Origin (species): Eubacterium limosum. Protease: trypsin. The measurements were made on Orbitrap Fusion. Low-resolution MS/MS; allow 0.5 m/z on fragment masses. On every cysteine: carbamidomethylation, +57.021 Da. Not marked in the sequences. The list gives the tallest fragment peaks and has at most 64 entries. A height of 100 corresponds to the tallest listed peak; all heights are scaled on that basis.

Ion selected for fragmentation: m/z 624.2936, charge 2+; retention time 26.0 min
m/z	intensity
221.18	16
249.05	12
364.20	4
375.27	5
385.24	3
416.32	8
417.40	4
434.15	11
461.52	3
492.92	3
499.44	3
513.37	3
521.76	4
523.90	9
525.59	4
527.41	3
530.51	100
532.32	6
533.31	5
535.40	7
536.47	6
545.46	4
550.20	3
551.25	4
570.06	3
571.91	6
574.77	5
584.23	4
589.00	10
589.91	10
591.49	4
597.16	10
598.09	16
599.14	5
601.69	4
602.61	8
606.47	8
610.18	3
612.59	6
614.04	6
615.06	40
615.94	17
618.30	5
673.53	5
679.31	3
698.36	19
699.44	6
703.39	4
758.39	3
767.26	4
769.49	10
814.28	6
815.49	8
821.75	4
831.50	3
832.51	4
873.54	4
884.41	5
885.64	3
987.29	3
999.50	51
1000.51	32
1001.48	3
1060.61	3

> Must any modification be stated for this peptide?
None to report.

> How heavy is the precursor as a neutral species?
1246.573 Da = 2 × (m/z − 1.00728).

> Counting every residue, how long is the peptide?
The peptide is 11 residues long.

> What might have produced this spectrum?
TFDDAYTSISK
Probability: 0.99
Next best: none in contention

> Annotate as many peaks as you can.
  221.18 a2
  249.05 b2
  364.20 b3
  416.32 y4-H2O
  434.15 y4
  532.32 b5-H2O
  535.40 y5
  550.20 b5
  615.06 prec-H2O^2
  698.36 y6
  699.44 y6 iso1
  769.49 y7
  814.28 b7
  884.41 y8
  999.50 y9
  1000.51 y9 iso1

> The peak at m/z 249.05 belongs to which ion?
m/z 249.05 represents b2, namely the first 2 residues (TF), charge 1+.

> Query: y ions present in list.
y4, y5, y6, y7, y8 and y9.